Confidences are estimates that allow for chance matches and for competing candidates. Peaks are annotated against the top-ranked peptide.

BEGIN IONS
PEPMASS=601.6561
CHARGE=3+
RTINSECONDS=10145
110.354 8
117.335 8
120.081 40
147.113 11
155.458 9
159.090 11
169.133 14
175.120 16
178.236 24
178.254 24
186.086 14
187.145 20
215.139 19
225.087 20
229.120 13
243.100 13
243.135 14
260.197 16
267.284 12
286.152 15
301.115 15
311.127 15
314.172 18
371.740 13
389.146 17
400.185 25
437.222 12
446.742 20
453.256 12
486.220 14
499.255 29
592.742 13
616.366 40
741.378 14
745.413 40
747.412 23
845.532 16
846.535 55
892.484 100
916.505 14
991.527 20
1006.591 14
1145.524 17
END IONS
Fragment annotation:
147.11  y1
260.20  y2
616.37  y5
745.41  y6
892.48  y7
446.74  y7^2+
991.53  y8
186.09  b2
301.12  b3
400.19  b4
499.26  b5
741.38  b7
215.14  IE-CO internal
229.12  DL internal
243.14  IE internal
314.17  DVV internal
486.22  EDLQ internal
120.08  imm F
Best candidate: NADVVIEAVFEDLQLK, 0.99
Modified residues: none
Precursor error: +0.2 ppm
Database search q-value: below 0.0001
Source protein: Trifunctional enzyme subunit alpha, mitochondrial (ech-1.2, Q9GYT0)
Position in protein: 457-472

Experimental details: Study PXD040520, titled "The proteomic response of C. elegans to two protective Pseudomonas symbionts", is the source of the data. The sample was taken from Caenorhabditis elegans. Conditions of this sample: material: whole body; genotype: wild type; treatment: Pseudomonas lurida MYb11; time: 12 h post L4 (young adult); medium: peptone-free medium plates. Protease used: trypsin. Fragment spectra were generated by HCD and measured on Orbitrap Fusion Lumos.